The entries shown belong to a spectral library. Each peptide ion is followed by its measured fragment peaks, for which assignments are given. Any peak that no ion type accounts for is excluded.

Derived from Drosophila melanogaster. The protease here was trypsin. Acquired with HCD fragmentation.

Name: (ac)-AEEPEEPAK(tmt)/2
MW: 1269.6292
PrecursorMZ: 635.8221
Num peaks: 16
114.06 233 b1
199.11 348 int EP-CO
209.09 85 int EP-H2O
227.10 408 int EP
230.17 189 cleaved tag
241.08 179 int EE-H2O
243.10 183 b2
259.09 141 int EE
356.15 242 int EEP
376.28 405 y1
447.32 196 y2
544.37 999 y3
655.40 80 y4-H2O
673.41 143 y4
802.46 88 y5
899.50 88 y6
Conf.: very strong, 99%

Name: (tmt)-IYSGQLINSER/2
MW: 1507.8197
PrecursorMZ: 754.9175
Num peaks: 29
112.09 66 R-NH3 immonium
136.08 87 Y immonium
158.09 111 y1-NH3
175.12 560 y1
186.09 59 int GQ
230.17 999 cleaved tag
273.12 87 int SGQ
315.26 369 a1
343.25 388 b1
374.17 64 y3-NH3
386.20 86 int SGQL
391.19 74 y3
436.18 93 int YSGQ
488.21 115 y4-NH3
505.24 80 y4
506.32 172 b2
593.35 107 b3
618.32 73 y5
650.37 151 b4
731.41 63 y6
750.44 133 a5
778.43 693 b5
863.52 83 a6
891.52 415 b6
916.49 141 y8
1003.52 244 y9
1004.60 106 b7
1118.65 65 b8
1166.58 655 y10
Conf.: very strong, 99%

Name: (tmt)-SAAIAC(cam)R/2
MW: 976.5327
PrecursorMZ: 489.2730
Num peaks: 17
112.09 103 R-NH3 immonium
133.04 134 C(cam) immonium
158.09 181 y1-NH3
175.12 423 y1
230.17 999 cleaved tag
289.21 47 a1
317.20 104 b1
318.12 142 y2-NH3
360.24 57 a2
388.24 209 b2
389.16 68 y3-NH3
406.19 58 y3
431.28 108 a3
459.28 530 b3
544.37 72 a4
572.36 198 b4
643.40 74 b5
Conf.: very strong, 99%